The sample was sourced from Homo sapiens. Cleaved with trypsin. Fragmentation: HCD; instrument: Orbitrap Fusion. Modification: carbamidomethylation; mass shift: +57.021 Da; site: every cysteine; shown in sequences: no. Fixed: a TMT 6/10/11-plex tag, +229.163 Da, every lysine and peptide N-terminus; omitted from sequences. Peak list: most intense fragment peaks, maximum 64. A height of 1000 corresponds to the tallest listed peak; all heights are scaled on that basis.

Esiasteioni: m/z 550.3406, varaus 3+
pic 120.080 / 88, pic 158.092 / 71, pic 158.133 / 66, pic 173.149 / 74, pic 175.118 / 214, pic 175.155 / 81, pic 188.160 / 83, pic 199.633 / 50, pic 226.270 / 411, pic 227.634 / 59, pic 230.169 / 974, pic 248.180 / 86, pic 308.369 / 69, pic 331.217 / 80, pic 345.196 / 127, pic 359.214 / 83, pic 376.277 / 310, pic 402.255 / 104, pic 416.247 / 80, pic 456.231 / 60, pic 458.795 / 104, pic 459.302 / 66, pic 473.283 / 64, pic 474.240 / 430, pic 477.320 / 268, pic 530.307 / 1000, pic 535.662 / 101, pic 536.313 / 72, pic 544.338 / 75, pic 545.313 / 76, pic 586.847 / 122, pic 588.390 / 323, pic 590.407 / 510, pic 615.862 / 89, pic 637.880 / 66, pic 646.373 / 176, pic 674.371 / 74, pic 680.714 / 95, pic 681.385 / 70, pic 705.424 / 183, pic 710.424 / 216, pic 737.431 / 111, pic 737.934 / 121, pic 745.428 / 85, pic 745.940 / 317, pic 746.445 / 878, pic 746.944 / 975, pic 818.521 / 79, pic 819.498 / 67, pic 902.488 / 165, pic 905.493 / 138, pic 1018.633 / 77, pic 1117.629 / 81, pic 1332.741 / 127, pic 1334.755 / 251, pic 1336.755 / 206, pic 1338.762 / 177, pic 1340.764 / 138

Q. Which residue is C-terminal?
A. K (lysine).

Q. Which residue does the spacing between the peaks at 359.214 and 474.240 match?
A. The gap equals 115.026 and corresponds to aspartate (D), which has a residue mass of 115.027.

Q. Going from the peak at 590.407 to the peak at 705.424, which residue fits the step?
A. Gap of 115.017 observed, consistent with residue mass 115.027 for aspartate (D).

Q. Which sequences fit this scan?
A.
#1 EDKLDLTK [0.99]

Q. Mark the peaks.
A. {"230.169": "intact tag", "331.217": "a1", "359.214": "b1", "376.277": "y1", "416.247": "b3(2+)", "456.231": "b2-H2O", "474.240": "b2", "477.320": "y2", "530.307": "b5(2+)", "544.338": "precursor-H2O(3+)", "586.847": "b6(2+)", "588.390": "y6(2+)", "590.407": "y3", "705.424": "y4", "818.521": "y5"}

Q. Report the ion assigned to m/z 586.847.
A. Ion b6(2+) is the peak at m/z 586.847: the first 6 residues (EDKLDL), charge 2+.

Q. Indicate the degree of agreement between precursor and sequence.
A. By calculation the m/z is 550.3411, which means an error of -1.0 ppm.